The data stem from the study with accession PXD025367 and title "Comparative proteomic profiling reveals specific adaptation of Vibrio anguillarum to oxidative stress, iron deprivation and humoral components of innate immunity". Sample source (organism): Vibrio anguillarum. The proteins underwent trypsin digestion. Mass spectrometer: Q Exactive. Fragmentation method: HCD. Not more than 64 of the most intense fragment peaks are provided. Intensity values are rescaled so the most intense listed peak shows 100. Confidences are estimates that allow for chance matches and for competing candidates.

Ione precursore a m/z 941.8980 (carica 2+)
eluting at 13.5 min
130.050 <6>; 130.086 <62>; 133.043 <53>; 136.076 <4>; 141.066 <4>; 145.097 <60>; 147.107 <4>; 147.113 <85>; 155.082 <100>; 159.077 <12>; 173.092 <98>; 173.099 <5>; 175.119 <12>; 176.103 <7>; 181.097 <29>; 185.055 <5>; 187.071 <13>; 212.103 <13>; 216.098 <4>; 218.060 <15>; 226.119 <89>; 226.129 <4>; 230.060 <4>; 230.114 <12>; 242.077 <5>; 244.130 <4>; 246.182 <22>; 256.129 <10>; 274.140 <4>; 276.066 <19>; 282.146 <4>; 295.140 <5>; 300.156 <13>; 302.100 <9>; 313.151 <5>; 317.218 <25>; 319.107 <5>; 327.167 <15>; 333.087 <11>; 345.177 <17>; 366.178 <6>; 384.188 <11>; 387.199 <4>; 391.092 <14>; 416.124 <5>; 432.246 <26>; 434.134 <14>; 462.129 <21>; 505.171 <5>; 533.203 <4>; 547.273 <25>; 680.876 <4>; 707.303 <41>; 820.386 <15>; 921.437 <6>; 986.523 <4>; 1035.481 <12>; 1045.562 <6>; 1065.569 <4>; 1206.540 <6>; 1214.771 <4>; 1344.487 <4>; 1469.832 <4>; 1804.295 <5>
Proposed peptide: ATATGC[Carbamidomethyl]DGNNTLC[Carbamidomethyl]DDAVK, 99%
Mods: carbamidomethylation on C6 and carbamidomethylation on C13 | Formula: C72H119N23O32S2 | Calculated monoisotopic mass: 1881.7833 Da | Share of listed intensity explained: 85% | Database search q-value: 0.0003 | From protein: Cobalamin biosynthesis protein CobQ (EAY07_18995, A0A1Y0NTL1) | Residues: 110-127 | Organism: Vibrio anguillarum | Residues the ladder does not order: A1-T2, G5-D7, G8-N9
Peak annotations:
* 155.082 = b2-18
* 173.092 = b2
* 226.119 = b3-18
* 147.113 = y1
* 130.086 = y1-17
* 145.097 = a2
* 133.043 = immonium C(cam)
* 707.303 = y6
* 432.246 = y4
* 547.273 = y5
* 317.218 = y3
* 246.182 = y2
* 462.129 = internal C[Carbamidomethyl]DDA
* 276.066 = internal C[Carbamidomethyl]D
* 345.177 = b4
* 327.167 = b4-18
* 218.060 = internal GC[Carbamidomethyl]
* 820.386 = y7
* 434.134 = internal TGC[Carbamidomethyl]D
* 391.092 = internal C[Carbamidomethyl]DD
* 212.103 = internal ATG-18
* 187.071 = internal DA
* 1035.481 = y9
* 230.114 = internal ATG
* 159.077 = internal TG
* 384.188 = b5-18
* 333.087 = internal GC[Carbamidomethyl]D
* 256.129 = internal TAT-18
* 302.100 = internal DDA
* 1206.540 = y11
* 921.437 = y8
* 319.107 = internal TGC[Carbamidomethyl]
* 244.130 = b3
* 216.098 = internal NT
* 141.066 = internal TG-18
* 274.140 = internal TAT